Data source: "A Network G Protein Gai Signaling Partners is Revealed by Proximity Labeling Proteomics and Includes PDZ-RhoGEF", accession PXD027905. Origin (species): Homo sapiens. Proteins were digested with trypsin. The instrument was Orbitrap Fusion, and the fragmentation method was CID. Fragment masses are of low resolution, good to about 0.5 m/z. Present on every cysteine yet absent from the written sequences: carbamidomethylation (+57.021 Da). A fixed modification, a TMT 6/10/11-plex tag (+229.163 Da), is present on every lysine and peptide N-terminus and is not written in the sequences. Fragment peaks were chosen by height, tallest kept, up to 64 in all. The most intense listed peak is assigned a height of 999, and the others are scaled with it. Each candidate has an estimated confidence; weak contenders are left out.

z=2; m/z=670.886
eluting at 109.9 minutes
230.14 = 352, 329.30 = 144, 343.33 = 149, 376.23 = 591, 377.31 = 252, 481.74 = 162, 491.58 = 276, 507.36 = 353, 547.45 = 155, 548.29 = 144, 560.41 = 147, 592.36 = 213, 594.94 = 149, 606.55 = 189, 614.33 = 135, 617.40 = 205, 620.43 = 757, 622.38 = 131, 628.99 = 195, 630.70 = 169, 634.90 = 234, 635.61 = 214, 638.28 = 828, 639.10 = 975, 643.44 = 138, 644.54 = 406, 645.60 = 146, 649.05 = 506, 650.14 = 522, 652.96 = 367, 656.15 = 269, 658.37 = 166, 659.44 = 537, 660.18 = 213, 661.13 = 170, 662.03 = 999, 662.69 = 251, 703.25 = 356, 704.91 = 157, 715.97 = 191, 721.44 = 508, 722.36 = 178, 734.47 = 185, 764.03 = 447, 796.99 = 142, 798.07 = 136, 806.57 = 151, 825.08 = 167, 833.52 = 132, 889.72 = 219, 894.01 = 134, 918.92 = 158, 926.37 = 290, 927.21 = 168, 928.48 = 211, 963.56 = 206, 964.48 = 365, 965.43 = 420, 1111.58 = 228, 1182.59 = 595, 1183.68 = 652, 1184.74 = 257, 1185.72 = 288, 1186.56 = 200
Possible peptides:
#1 FNETLMK, probability 98%
Modified residues: only the fixed ones
Elemental formula: C55[13C]8H103N11[15N]2O16S
Precursor neutral mass: 1339.757 Da
Annotation:
230.14 = 352 <?>, 329.30 = 144 <?>, 343.33 = 149 <?>, 376.23 = 591 <y(1)>, 377.31 = 252 <?>, 481.74 = 162 <?>, 491.58 = 276 <?>, 507.36 = 353 <y(2)>, 547.45 = 155 <?>, 548.29 = 144 <?>, 560.41 = 147 <?>, 592.36 = 213 <a(3)>, 594.94 = 149 <?>, 606.55 = 189 <?>, 614.33 = 135 <?>, 617.40 = 205 <?>, 620.43 = 757 <y(3) or b(3)>, 622.38 = 131 <?>, 628.99 = 195 <?>, 630.70 = 169 <?>, 634.90 = 234 <?>, 635.61 = 214 <?>, 638.28 = 828 <?>, 639.10 = 975 <?>, 643.44 = 138 <?>, 644.54 = 406 <?>, 645.60 = 146 <?>, 649.05 = 506 <?>, 650.14 = 522 <?>, 652.96 = 367 <?>, 656.15 = 269 <?>, 658.37 = 166 <?>, 659.44 = 537 <?>, 660.18 = 213 <?>, 661.13 = 170 <?>, 662.03 = 999 <prec-H2O 2+>, 662.69 = 251 <?>, 703.25 = 356 <?>, 704.91 = 157 <?>, 715.97 = 191 <?>, 721.44 = 508 <y(4)>, 722.36 = 178 <y(4) isotope>, 734.47 = 185 <?>, 764.03 = 447 <?>, 796.99 = 142 <?>, 798.07 = 136 <?>, 806.57 = 151 <?>, 825.08 = 167 <?>, 833.52 = 132 <y(5)-NH3>, 889.72 = 219 <?>, 894.01 = 134 <?>, 918.92 = 158 <?>, 926.37 = 290 <?>, 927.21 = 168 <?>, 928.48 = 211 <?>, 963.56 = 206 <?>, 964.48 = 365 <y(6)>, 965.43 = 420 <b(6)>, 1111.58 = 228 <?>, 1182.59 = 595 <?>, 1183.68 = 652 <?>, 1184.74 = 257 <?>, 1185.72 = 288 <?>, 1186.56 = 200 <?>